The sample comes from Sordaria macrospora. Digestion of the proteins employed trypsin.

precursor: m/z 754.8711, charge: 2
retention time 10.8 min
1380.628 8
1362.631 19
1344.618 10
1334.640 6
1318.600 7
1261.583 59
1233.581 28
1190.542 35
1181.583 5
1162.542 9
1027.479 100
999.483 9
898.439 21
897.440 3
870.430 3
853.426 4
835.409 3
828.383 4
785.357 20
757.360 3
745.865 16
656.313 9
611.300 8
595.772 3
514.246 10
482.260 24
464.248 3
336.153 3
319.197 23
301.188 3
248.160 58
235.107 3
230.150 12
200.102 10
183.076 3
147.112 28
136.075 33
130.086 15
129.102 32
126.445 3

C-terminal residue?
The residue is lysine (K).

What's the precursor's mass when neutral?
Taking the proton mass 1.00728 off the m/z and then multiplying by 2 gives 1507.728 Da.

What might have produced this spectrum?
AQQGRDEIEYATK
Estimated confidence: secure
Alternatives: none close

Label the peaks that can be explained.
129.102: y1-H2O
130.086: y1-NH3
136.075: immonium Y
147.112: y1
183.076: b2-NH3
200.102: b2
230.150: y2-H2O
235.107: int YA
248.160: y2
301.188: y3-H2O
319.197: y3
336.153: int YAT
464.248: y4-H2O
482.260: y4
514.246: b9²⁺
595.772: b10²⁺
611.300: y5
656.313: b6
745.865: precursor-H2O²⁺
757.360: a7
785.357: b7
835.409: y7-H2O
853.426: y7
898.439: b8
999.483: a9
1027.479: b9
1162.542: a10
1181.583: y10
1190.542: b10
1233.581: a11
1261.583: b11
1334.640: a12
1344.618: b12-H2O
1362.631: b12

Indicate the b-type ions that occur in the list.
b2, b6, b7, b8, b9, b10, b11 and b12.